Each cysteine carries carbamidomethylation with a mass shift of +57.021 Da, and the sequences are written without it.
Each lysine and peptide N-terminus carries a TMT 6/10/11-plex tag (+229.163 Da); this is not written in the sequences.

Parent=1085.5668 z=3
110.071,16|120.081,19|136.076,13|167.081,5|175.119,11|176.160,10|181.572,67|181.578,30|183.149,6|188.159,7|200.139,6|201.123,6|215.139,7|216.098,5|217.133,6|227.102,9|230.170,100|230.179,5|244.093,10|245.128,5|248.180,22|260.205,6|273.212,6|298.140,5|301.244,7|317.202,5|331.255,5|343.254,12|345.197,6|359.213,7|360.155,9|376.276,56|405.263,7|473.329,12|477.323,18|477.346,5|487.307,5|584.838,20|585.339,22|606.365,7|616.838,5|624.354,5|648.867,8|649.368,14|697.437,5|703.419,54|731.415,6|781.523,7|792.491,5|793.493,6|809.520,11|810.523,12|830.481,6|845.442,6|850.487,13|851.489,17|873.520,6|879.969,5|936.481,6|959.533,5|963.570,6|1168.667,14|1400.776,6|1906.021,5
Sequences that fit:
1. M(+15.99)RNIIPFDQMTIDDLNEIFPETK [fairly confident, 90%]
Calculated mass: 3253.6769 Da | Error: +0.5 ppm | Explained intensity: 39% | Backbone bonds with an ion: 8 of 22 | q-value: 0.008 | Source protein: ATP synthase peripheral stalk subunit d, mitochondrial (Atp5pd, Q9DCX2) | Species: Mus musculus | Order not shown by the fragments: M1-I5, P6-D8, Q9-E17
Labelled peaks: immonium F at 120.08; tag ion at 230.17; int. PFD at 360.16; y1+ at 376.28; y2+ at 477.32; y3+ at 606.37; b8++ at 616.84; y4+ at 703.42; b5-CH4SO+ at 809.52; y5+ at 850.49; b5+ at 873.52; y6+ at 963.57; b8-CH4SO+ at 1168.67

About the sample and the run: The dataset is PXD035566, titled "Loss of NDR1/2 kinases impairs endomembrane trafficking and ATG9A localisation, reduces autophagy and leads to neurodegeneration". Organism of origin: Mus musculus. Conditions of this sample: strain: C57BL/6J background; material: hippocampus; time: postnatal day 20; extract: total proteome (phospho-enrichment flow-through), high-pH reversed-phase fraction; tmt mix: 5 control and 5 Ndr1/2 double knockout hippocampi; fraction: high-pH fraction 4. Cleaved with trypsin. The measurements used Orbitrap Eclipse as the mass spectrometer and HCD for fragmentation.